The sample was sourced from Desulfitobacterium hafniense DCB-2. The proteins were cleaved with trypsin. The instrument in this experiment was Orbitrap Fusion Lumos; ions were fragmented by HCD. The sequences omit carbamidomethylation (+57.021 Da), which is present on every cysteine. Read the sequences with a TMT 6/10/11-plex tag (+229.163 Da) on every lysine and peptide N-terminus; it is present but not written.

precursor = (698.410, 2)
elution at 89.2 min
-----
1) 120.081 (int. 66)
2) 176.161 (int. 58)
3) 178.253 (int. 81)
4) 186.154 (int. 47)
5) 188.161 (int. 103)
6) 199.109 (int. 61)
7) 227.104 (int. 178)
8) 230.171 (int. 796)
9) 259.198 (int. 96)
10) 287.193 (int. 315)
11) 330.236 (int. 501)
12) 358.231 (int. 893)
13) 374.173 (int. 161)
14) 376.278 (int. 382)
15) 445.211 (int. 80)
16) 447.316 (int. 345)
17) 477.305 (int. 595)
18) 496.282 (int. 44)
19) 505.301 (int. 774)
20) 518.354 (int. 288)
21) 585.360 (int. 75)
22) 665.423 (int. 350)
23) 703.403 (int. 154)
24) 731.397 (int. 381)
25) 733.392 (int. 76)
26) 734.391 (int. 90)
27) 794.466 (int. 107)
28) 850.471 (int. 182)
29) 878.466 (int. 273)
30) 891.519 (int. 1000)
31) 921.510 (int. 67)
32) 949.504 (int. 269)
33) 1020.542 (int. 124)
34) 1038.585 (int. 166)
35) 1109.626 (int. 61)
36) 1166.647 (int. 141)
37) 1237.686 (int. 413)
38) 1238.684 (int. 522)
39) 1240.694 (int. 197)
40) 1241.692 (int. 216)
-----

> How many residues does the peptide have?
Its length is 9 residues.

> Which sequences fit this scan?
GAFPEFAAK
ID confidence: 0.99

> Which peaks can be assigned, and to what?
120.08 imm(F); 199.11 int(PE-CO); 227.10 int(PE); 230.17 intact tag; 259.20 a_1; 287.19 b_1; 330.24 a_2; 358.23 b_2; 374.17 int(FPE); 376.28 y_1; 445.21 int(AFPE); 447.32 y_2; 477.31 a_3; 505.30 b_3; 518.35 y_3; 665.42 y_4; 703.40 a_5; 731.40 b_5; 794.47 y_5; 850.47 a_6; 878.47 b_6; 891.52 y_6; 921.51 a_7; 949.50 b_7; 1020.54 b_8; 1038.59 y_7; 1109.63 y_8

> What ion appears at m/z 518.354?
m/z 518.354 corresponds to y_3, i.e. the last 3 residues (AAK), charge 1+.

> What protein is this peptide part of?
Protein tyrosine phosphatase (Dhaf_4829, B8FZ72), residues 91 to 99.